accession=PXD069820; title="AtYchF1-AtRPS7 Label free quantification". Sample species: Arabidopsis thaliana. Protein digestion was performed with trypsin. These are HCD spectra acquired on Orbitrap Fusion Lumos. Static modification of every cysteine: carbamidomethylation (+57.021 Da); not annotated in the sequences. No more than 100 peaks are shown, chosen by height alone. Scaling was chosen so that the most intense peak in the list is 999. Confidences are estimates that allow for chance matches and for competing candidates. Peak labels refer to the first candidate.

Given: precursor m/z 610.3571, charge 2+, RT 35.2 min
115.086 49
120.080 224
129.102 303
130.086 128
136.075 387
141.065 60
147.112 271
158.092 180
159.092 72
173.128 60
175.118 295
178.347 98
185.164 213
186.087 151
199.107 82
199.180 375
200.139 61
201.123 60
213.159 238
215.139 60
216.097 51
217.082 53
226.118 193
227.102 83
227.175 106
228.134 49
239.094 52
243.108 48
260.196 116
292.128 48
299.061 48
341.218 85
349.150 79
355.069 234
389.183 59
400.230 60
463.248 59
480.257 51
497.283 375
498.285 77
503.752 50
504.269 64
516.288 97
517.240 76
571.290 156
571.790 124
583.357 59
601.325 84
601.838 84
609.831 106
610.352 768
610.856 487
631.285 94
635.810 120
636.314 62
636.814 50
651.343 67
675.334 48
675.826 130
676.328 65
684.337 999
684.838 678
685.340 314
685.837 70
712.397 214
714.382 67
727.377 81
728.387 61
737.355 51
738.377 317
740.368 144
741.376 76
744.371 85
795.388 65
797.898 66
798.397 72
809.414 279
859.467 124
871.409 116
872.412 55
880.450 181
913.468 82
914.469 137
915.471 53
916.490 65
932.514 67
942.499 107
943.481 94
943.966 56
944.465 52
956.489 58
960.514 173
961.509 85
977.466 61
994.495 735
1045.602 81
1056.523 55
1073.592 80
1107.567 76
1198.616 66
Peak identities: [(610.35, "precursor++"), (610.86, "precursor++ M+1"), (129.10, "y1-H2O"), (147.11, "y1"), (120.08, "imm(F)"), (712.40, "b6"), (960.51, "b8"), (130.09, "y1-NH3"), (859.47, "b7"), (260.20, "y2"), (942.50, "b8-H2O"), (943.48, "b8-NH3"), (961.51, "b8 M+1"), (601.84, "precursor-NH3++"), (1045.60, "a9"), (1073.59, "b9"), (932.51, "y8-H2O"), (583.36, "b5")]
Likeliest peptide: RIEAIEFTIK [98%]
Modifications: none; Monoisotopic mass: 1218.6972 Da; Share of listed intensity explained: 24%; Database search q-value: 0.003; Order taken from the database: R1-I5
Probably mixed in: IINAASFTVER/2 at m/z 610.84, with y1 175.12, b2 227.18, b3 341.22, y5 651.34, y6 738.38, y7 809.41, y8 880.45, y9 994.50